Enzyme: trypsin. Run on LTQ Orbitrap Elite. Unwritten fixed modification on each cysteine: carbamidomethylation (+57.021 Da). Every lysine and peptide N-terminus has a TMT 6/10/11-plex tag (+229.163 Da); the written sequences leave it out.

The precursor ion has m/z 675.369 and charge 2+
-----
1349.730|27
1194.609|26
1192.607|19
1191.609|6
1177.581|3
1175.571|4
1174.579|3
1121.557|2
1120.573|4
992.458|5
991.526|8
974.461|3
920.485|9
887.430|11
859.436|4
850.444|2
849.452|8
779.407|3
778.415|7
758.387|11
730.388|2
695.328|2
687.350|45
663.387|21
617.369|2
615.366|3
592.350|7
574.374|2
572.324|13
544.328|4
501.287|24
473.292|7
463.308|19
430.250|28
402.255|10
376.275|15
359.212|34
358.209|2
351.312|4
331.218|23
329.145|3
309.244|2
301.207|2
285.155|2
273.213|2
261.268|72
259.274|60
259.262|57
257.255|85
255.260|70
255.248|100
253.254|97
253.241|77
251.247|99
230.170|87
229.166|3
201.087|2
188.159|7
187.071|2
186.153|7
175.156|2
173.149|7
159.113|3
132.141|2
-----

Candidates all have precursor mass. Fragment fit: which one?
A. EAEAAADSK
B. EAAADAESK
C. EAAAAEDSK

Candidate B, EAAADAESK.

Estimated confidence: 0.99
Peaks accounted for: tag ion 230.170, internal AAAD 329.145, a1 331.218, b1 359.212, y1 376.275, a2 402.255, b2 430.250, y2 463.308, a3 473.292, b3 501.287, a4 544.328, b4 572.324, y3 592.350, y4 663.387, b5 687.350, a6 730.388, b6 758.387, y5 778.415, y6 849.452, a7 859.436, b7 887.430, y7 920.485, b8 974.461, y8 991.526, precursor 1349.730